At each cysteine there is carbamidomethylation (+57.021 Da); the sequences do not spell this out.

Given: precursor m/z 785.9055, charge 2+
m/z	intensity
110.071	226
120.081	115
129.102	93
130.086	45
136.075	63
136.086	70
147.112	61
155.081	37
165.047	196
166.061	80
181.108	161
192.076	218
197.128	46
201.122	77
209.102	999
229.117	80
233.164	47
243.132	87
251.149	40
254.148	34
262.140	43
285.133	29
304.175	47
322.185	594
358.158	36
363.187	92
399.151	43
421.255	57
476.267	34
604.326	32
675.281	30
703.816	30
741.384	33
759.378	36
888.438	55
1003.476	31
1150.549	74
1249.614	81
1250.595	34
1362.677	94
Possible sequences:
#1 AHLVFDFHQITDK	near certain
Mods: none; Formula: C73H107N19O20; Calculated mass: 1569.7940 Da; Source protein: Adenylosuccinate synthetase (DASC09_045980, A0AAV5QSZ9); Location: 103-115; Measured neutral mass: 1569.796 Da
Fragment annotation: 110.071 [immonium H], 120.081 [immonium F], 129.102 [y1-H2O], 130.086 [y1-NH3], 147.112 [y1], 181.108 [a2], 209.102 [b2], 251.149 [internal-HL], 262.140 [y2], 285.133 [internal-FH], 304.175 [b3-H2O], 322.185 [b3], 363.187 [y3], 421.255 [b4], 476.267 [y4], 604.326 [y5], 741.384 [y6], 1003.476 [y8], 1150.549 [y9], 1249.614 [y10]

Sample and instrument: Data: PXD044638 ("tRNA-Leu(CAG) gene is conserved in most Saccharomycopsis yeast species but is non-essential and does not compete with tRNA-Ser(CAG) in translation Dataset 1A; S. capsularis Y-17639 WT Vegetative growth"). Sampled organism(s): Saccharomycopsis capsularis. Sample details: strain: NRRL Y-17639; genotype: wild type; material: cells; medium: YPD agar; time: vegetative growth, 3 days. The protease used was trypsin. Measured on Q Exactive. These are deconvoluted peaks, so an ion of higher charge, the precursor included, can appear at its 1+ m/z.